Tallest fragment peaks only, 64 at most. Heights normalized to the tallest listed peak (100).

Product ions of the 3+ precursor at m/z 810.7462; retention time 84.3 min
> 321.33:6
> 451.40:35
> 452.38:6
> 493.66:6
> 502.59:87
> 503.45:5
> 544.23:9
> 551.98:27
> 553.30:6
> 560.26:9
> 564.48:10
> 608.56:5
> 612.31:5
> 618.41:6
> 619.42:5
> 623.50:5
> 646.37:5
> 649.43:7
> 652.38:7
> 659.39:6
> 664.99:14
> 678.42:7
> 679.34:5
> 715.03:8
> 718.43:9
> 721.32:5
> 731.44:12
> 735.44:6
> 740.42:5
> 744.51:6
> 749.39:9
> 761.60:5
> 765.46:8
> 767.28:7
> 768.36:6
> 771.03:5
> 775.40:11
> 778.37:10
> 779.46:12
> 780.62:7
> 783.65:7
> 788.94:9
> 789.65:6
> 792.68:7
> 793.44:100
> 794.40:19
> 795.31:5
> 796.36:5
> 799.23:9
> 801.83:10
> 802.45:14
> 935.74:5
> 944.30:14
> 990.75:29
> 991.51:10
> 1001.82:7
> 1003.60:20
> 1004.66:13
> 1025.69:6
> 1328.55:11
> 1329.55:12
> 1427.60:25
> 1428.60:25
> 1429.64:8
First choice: DNQADPNDVDMIVPLDNLK[TMTpro]
Match probability: 99%
PTMs: a TMTpro tag on K19
Chemical formula: C97[13C]7H169N25[15N]2O37S
Calculated mass: 2429.2069 Da
Intensity explained: 61%
Backbone bonds with an ion: 9 of 18
Neutral mass: 2429.217 Da
Ion assignments: 451.40 y1, 452.38 y1 M+1, 502.59 y6++, 544.23 b5, 551.98 y7++, 564.48 y2, 664.99 b12++ or y9-H2O++, 678.42 y3, 731.44 y10++, 775.40 y4-H2O, 793.44 y4, 794.40 y4 M+1, 944.30 y14++, 990.75 b18++, 1001.82 y15++, 1003.60 y6, 1004.66 y6 M+1, 1328.55 b12, 1427.60 b13, 1428.60 b13 M+1

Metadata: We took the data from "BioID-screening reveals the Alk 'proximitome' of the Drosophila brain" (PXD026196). Organism: Drosophila melanogaster. Sample conditions: material: larval brain; extract: streptavidin pull-down of biotinylated proteins. The protein sample was treated with trypsin for digestion. These are CID spectra acquired on Orbitrap Fusion Lumos. Low-resolution MS/MS; allow 0.5 m/z on fragment masses.